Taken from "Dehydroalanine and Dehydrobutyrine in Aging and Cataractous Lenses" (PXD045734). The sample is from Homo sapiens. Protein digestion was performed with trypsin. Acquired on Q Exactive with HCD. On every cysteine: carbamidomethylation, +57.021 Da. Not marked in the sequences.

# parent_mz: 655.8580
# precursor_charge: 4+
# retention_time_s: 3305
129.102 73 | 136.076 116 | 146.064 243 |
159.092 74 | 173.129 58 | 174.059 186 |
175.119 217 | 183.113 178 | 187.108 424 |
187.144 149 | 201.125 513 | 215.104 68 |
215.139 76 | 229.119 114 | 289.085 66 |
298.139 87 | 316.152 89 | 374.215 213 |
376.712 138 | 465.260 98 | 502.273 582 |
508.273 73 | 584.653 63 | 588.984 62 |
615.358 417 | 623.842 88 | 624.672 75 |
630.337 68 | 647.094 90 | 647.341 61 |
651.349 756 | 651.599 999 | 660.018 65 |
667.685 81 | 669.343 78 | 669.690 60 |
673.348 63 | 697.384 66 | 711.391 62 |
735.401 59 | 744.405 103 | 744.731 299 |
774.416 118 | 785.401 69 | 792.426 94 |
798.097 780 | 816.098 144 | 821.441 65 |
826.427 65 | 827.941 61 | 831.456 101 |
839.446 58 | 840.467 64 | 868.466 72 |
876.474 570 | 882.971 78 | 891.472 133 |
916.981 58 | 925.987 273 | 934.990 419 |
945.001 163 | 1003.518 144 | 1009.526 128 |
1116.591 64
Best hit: EVAALRSQ(+0.98)LEEGREVLSHLQAQR, 85%
Modified residues: deamidation on Q8
Calculated mass: 2619.3729 Da
Backbone bonds with an ion: 13 of 22
From protein: Filensin (BFSP1, Q12934)
Species: Homo sapiens
Assignments:
- p-NH3⁴⁺, 651.599
- y(21)³⁺, 798.097
- p-H2O⁴⁺, 651.349
- y(4), 502.273
- a(2), 201.125
- b(17)²⁺, 934.990
- y(5), 615.358
- b(17)-H2O²⁺, 925.987
- y(1), 175.119
- y(3), 374.215
- b(18)²⁺, 1003.518
- b(22)³⁺, 816.098
- y(6)²⁺, 376.712
- b(16)²⁺, 891.472
- y(20)³⁺, 774.416
- b(2), 229.119
- y(12)³⁺, 465.260
- b(18)³⁺, 669.343
- y(15)²⁺, 882.971
- y(13)³⁺, 508.273
- b(14)²⁺, 785.401
- y(12)²⁺, 697.384
- y(7)-H2O, 821.441
- y(14)²⁺, 826.427
- y(19)-H2O²⁺, 1116.591
- y(15)³⁺, 588.984
- y(7), 839.446